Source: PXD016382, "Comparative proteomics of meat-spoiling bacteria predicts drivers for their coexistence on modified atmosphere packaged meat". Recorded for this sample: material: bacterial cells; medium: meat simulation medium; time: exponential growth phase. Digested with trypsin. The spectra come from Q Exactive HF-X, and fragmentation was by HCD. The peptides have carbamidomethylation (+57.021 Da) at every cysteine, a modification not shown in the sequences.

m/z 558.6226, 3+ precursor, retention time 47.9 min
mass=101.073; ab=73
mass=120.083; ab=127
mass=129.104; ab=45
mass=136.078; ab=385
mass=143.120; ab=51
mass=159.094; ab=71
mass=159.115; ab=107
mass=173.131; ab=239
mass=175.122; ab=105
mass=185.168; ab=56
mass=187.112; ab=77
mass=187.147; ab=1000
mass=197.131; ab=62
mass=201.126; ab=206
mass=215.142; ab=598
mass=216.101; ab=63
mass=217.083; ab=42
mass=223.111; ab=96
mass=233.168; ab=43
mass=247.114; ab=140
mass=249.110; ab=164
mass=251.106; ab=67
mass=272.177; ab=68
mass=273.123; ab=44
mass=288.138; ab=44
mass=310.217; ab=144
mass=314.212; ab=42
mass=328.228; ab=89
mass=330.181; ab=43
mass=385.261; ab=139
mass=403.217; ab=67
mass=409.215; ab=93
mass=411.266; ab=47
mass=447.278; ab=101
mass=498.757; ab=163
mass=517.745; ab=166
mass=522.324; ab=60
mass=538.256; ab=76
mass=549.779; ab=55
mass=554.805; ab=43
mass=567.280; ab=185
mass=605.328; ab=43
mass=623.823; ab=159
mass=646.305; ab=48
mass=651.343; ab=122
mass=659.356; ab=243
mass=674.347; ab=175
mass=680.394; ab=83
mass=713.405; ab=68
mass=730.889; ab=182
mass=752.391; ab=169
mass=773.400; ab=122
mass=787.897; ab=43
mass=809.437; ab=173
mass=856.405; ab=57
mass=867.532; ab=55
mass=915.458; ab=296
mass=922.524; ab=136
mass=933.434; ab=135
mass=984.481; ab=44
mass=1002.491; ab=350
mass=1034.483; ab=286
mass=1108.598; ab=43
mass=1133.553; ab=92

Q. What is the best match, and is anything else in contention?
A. VSYDTWIESAHPIR [near certain]

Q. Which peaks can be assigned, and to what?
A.
175.12 y1
385.26 y3
522.32 y4
680.39 y6
809.44 y7
922.52 y8
1108.60 y9
554.81 y9++
605.33 y10++
787.90 y13++
187.11 b2
159.12 a2
136.08 Y immonium
159.09 W immonium
Apparently also in the isolation window: ISYTLEFDK, 2+, precursor 558.29. Ions: b2 201.13, y3 409.22, y4 538.26, y5 651.34, y6 752.39, y7 915.46, y8 1002.49